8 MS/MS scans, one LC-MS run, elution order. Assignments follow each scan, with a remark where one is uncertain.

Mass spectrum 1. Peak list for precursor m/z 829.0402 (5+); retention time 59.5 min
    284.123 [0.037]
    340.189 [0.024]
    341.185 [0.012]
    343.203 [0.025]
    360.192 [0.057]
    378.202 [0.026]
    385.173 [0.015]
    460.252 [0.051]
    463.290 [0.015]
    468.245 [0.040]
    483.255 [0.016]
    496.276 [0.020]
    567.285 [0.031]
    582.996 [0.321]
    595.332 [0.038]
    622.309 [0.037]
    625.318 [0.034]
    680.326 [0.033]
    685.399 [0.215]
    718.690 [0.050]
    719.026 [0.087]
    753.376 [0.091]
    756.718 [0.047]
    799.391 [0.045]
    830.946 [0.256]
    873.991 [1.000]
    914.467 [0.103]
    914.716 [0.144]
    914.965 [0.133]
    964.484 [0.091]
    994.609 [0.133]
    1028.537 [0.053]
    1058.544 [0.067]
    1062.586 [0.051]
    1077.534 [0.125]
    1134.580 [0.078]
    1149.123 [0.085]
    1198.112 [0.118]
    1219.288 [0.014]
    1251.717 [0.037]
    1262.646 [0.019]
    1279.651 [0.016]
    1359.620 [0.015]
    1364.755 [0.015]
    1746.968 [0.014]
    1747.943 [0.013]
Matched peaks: 460.252: y4 | 685.399: y6 | 343.203: y6^2 | 994.609: y9 | 1251.717: y11 | 1746.968: y16 | 873.991: y16^2 | 582.996: y16^3 | 567.285: b10^2 | 680.326: b12^2 | 964.484: b18^2 | 1077.534: b20^2 | 718.690: b20^3 | 1198.112: b22^2 | 595.332: b6-H3PO4 | 1028.537: b20-H3PO4^2 | 1149.123: b22-H3PO4^2 | 284.123: int. GPE | 340.189: int. EPL | 385.173: int. TGPE | 468.245: int. PELQ | 496.276: int. PPTSI | 625.318: int. PPTSIE | 719.026: b20^3 isotope
Top candidate: GRPSKS[+79.9663]PNKTPEPLISTGPELQPPTSIEQPVIPKPTSR
Certainty: possible
Runners-up: GRPSKSPNKT[+79.9663]PEPLISTGPELQPPTSIEQPVIPKPTSR, unlikely; GRPS[+79.9663]KSPNKTPEPLISTGPELQPPTSIEQPVIPKPTSR, unlikely
The doubt is over which residue is modified.

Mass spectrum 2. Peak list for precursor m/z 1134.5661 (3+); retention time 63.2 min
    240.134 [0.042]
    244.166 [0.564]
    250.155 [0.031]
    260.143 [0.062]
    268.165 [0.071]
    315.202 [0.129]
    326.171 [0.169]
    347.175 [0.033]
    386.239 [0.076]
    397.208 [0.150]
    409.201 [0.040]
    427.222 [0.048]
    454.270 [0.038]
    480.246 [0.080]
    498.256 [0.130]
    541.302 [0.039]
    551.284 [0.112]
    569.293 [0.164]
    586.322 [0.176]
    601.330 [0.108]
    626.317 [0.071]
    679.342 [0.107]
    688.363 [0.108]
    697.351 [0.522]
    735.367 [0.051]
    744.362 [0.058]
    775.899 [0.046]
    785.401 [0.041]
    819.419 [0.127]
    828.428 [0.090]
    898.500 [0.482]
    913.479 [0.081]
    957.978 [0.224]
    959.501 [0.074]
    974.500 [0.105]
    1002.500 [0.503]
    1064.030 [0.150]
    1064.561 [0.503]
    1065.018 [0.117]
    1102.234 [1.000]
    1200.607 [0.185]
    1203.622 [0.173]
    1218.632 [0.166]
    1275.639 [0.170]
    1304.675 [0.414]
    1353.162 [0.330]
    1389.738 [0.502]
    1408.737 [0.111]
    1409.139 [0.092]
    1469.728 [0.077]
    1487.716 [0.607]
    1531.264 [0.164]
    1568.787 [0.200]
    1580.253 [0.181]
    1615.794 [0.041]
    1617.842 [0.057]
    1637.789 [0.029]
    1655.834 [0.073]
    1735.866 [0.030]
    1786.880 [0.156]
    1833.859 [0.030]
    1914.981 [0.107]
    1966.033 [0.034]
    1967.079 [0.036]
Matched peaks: 244.166: y2 | 315.202: y3 | 386.239: y4 | 601.330: y6 | 688.363: y7 | 898.500: y9 | 1275.639: y12 | 1487.716: y14 | 744.362: y14^2 | 1200.607: y23^2 | 1353.162: y26^2 | 268.165: b3 | 397.208: b4 | 498.256: b5 | 569.293: b6 | 697.351: b7 | 1002.500: b10 | 1469.728: b15 | 735.367: b15^2 | 1655.834: b17 | 828.428: b17^2 | 1786.880: b18 | 1914.981: b19 | 1064.030: b21^2 | 1389.738: y14-H3PO4 | 250.155: b3-H2O | 480.246: b5-H2O | 551.284: b6-H2O | 679.342: b7-H2O | 775.899: b16-H2O^2 | 819.419: b17-H2O^2 | 541.302: a6 | 974.500: a10 | 240.134: int. AAP | 260.143: int. MK | 326.171: int. PVE | 347.175: int. SMK | 427.222: int. PVET | 626.317: int. PVETAQ
Top candidate: APVETAQPAHPSPVSVSMKPDLPS[+79.9663]PLSSQAAPK
Certainty: probable
Monoisotopic mass: 3400.6738 Da

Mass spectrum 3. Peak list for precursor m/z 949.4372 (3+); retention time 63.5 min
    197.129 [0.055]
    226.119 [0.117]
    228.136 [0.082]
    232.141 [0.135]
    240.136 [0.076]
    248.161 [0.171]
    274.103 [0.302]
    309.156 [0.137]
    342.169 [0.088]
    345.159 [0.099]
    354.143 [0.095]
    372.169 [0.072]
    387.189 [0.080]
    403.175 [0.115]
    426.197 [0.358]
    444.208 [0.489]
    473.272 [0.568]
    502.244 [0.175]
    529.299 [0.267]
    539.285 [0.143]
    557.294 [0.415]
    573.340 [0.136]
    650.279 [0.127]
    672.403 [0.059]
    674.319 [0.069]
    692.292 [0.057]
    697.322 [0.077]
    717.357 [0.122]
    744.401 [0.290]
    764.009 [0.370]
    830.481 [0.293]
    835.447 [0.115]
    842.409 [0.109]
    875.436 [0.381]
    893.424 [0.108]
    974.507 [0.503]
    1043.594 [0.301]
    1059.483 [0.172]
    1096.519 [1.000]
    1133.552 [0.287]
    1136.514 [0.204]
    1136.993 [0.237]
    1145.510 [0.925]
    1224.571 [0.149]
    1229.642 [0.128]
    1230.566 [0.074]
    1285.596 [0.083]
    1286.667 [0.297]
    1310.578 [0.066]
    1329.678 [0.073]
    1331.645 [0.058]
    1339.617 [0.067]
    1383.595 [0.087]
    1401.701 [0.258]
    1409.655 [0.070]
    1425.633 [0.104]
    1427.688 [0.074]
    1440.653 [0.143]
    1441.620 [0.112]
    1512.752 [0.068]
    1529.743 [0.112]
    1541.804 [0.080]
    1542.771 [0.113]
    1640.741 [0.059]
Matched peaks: 697.322: y6 | 1133.552: y10 | 1640.741: y14 | 1145.510: y20^2 | 1230.566: y22^2 | 274.103: b3 | 387.189: b4 | 444.208: b5 | 557.294: b6 | 1542.771: y14-H3PO4 | 1096.519: y20-H3PO4^2 | 1136.514: y20-H2O^2 | 1136.993: y20-NH3^2 | 426.197: b5-H2O | 539.285: b6-H2O | 1529.743: b15-NH3 | 529.299: a6 | 309.156: int. PPN | 650.279: int. PPNPED
Top candidate: TGDLGIPPNPEDRSPS[+79.9663]PEPIYNSEGK
Certainty: possible
Runners-up: TGDLGIPPNPEDRS[+79.9663]PSPEPIYNSEGK, unlikely
The doubt is over which residue is modified.

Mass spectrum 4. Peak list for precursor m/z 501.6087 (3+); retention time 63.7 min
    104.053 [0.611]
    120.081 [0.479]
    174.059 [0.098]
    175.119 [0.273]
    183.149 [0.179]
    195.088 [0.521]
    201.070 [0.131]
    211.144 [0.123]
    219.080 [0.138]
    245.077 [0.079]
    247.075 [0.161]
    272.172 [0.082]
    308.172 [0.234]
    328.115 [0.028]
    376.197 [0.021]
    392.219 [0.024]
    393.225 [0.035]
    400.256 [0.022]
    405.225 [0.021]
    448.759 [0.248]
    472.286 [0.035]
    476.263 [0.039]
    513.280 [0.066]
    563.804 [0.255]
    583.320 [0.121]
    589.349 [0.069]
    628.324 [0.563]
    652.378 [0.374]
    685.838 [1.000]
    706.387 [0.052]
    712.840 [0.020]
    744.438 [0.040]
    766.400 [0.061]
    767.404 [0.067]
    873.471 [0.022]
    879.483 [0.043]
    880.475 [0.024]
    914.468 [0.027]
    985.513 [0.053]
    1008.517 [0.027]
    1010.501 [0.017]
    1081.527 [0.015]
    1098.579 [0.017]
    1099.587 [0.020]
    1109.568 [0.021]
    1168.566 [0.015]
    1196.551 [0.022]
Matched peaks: 175.119: y1 | 272.172: y2 | 472.286: y4 | 652.378: y6 | 767.404: y7 | 914.468: y8 | 985.513: y9 | 195.088: b2 | 308.172: b3 | 405.225: b4 | 589.349: b6 | 120.081: imm F
Top candidate: GHIPLAFDPT[-18.0106]SIPR
Certainty: likely
Runners-up: GHIPLAFDPTS[-18.0106]IPR, unlikely
The doubt is over which residue is modified.

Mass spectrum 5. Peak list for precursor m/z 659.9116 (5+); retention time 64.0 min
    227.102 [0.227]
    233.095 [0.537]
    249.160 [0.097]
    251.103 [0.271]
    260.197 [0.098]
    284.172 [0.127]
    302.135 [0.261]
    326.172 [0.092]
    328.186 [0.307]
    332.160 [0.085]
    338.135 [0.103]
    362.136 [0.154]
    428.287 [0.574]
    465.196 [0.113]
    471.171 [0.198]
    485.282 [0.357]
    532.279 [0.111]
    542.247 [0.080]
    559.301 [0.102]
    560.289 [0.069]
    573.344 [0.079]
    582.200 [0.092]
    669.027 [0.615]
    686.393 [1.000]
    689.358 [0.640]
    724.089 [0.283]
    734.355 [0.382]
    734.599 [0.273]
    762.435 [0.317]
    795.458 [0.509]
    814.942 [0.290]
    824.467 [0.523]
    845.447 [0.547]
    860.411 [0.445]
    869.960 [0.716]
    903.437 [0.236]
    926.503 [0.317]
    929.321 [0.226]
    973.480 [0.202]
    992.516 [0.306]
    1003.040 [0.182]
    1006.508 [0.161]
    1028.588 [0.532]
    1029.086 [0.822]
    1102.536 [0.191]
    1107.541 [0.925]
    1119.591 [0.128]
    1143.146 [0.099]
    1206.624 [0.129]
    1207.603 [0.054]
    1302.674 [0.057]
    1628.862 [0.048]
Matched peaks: 284.172: y2 | 559.301: y4 | 860.411: y6 | 973.480: y7 | 1102.536: y8 | 1003.040: y16^2 | 669.027: y16^3 | 233.095: b2 | 362.136: b3
Top candidate: TMEPEEDVEDDPKVHLEAKELWDQFHK picked at isotope +1
Certainty: probable
Monoisotopic mass: 3293.5187 Da

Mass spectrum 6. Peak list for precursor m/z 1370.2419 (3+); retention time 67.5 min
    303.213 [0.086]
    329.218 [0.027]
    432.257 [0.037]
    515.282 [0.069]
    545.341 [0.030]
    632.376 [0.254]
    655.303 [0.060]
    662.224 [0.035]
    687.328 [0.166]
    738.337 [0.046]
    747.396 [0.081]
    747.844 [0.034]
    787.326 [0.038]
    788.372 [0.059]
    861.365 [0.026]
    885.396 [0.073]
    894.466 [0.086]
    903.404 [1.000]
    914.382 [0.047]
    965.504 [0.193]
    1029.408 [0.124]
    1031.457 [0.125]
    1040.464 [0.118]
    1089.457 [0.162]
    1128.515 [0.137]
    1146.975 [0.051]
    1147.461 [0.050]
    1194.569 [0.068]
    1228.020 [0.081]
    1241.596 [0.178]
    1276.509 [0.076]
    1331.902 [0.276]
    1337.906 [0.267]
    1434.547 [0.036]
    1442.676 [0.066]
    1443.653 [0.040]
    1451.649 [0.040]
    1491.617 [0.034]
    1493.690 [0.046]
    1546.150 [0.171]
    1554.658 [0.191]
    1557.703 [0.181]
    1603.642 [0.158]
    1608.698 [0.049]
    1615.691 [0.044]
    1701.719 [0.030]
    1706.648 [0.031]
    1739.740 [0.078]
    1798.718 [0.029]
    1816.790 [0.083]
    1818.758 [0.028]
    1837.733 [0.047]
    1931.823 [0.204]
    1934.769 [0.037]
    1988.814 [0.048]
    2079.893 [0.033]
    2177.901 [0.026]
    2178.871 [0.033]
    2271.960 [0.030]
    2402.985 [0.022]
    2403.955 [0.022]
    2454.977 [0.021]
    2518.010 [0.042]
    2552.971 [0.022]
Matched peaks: 303.213: y2 | 432.257: y3 | 545.341: y4 | 632.376: y5 | 747.396: y6 | 894.466: y7 | 965.504: y8 | 1194.569: y10 | 1837.733: y15 | 2177.901: y19 | 1089.457: y19^2 | 1146.975: y20^2 | 1276.509: y23^2 | 1434.547: y26^2 | 1603.642: y30^2 | 329.218: b3 | 515.282: b5 | 687.328: b7 | 788.372: b8 | 903.404: b9 | 1128.515: b12 | 1241.596: b13 | 1442.676: b15 | 1557.703: b16 | 1816.790: b19 | 1931.823: b20 | 1988.814: b21 | 2271.960: b24 | 2402.985: b25 | 2518.010: b26 | 1493.690: y13-H3PO4 | 787.326: y13-H2O^2 | 1608.698: y14-H3PO4 | 1739.740: y15-H3PO4 | 2079.893: y19-H3PO4 | 1546.150: y29-H2O^2 | 1554.658: y30-H3PO4^2 | 885.396: b9-H2O | 1040.464: b11-NH3
Top candidate: KLSGEGDTDPGALSNDGSDDGPSVMDETS[+79.9663]NDAFDSLERK
Certainty: likely
Runners-up: KLSGEGDTDPGALSNDGSDDGPSVMDET[+79.9663]SNDAFDSLERK, unlikely
The doubt is over which residue is modified.

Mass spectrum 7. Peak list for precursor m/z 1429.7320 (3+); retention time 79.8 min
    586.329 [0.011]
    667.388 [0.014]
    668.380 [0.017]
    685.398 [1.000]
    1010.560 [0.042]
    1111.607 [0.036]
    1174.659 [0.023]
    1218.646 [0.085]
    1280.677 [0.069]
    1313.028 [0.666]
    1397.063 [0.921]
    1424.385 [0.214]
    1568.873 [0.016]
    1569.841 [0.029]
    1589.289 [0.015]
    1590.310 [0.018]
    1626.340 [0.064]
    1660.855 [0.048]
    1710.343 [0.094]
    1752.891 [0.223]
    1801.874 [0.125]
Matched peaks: 685.398: y6 | 1010.560: y9 | 1111.607: y10 | 1568.873: y15 | 1569.841: y29^2 | 1801.874: b33^2 | 667.388: y6-H2O | 1590.310: b30-H3PO4^2 | 1752.891: b33-H3PO4^2 | 1397.063: prec-H3PO4^3
Top candidate: SPS[+79.9663]PSVRTQETILQQRPSVFQGTNGTSVITPLDPTAQLR
Certainty: unlikely
Runners-up: S[+79.9663]PSPSVRTQETILQQRPSVFQGTNGTSVITPLDPTAQLR, unlikely; SPSPS[+79.9663]VRTQETILQQRPSVFQGTNGTSVITPLDPTAQLR, unlikely
The doubt is over which residue is modified.

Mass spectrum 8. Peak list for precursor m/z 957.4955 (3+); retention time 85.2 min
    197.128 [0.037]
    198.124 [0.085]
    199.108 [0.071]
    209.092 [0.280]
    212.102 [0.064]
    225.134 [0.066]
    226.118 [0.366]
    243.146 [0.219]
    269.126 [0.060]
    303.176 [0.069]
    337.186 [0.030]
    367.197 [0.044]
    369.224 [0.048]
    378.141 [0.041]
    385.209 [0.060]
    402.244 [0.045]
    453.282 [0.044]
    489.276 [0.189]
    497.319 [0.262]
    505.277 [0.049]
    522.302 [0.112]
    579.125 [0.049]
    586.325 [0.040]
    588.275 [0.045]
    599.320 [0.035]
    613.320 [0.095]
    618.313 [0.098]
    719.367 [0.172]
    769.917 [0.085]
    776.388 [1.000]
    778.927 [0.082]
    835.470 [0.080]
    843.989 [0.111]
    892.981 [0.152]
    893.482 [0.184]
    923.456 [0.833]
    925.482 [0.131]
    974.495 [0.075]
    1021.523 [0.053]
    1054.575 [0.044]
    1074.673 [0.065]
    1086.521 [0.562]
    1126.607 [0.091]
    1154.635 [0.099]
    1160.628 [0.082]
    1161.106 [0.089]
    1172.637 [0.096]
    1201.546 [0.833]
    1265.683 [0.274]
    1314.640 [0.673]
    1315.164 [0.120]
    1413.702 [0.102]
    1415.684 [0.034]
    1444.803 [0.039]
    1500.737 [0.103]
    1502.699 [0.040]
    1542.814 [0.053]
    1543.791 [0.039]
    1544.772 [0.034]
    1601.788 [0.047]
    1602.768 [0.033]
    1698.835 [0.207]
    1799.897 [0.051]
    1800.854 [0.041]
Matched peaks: 303.176: y2 | 402.244: y3 | 489.276: y4 | 618.313: y5 | 719.367: y6 | 776.388: y7 | 923.456: y8 | 1086.521: y9 | 1201.546: y10 | 1314.640: y11 | 1413.702: y12 | 1500.737: y13 | 1601.788: y14 | 1698.835: y15 | 1799.897: y16 | 243.146: b2 | 453.282: b4 | 1172.637: b10 | 778.927: b14^2 | 835.470: b15^2 | 892.981: b16^2 | 1160.628: y21-H3PO4^2 | 1265.683: y23-H3PO4^2 | 225.134: b2-H2O | 226.118: b2-NH3 | 522.302: b5-H3PO4 | 1054.575: b9-NH3 | 1074.673: b10-H3PO4 | 1154.635: b10-H2O | 769.917: b14-H2O^2 | 843.989: b16-H3PO4^2 | 199.108: int. TP | 378.141: int. PLS[+79.9663] | 385.209: int. PTSV | 588.275: int. PLS[+79.9663]PI | 613.320: int. PTSVLD | 893.482: b16^2 isotope
Top candidate: NKPLS[+79.9663]PIKLTPTSVLDYFGTESVQR
Certainty: probable
Monoisotopic mass: 2869.4627 Da

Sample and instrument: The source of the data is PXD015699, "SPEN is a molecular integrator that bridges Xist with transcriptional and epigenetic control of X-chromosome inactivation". The sample is from Mus musculus. Sample conditions: material: nuclear extract; extract: GFP-trap immunoprecipitate. The digesting enzyme was trypsin. Precursors were fragmented using HCD; instrument: Q Exactive HF-X.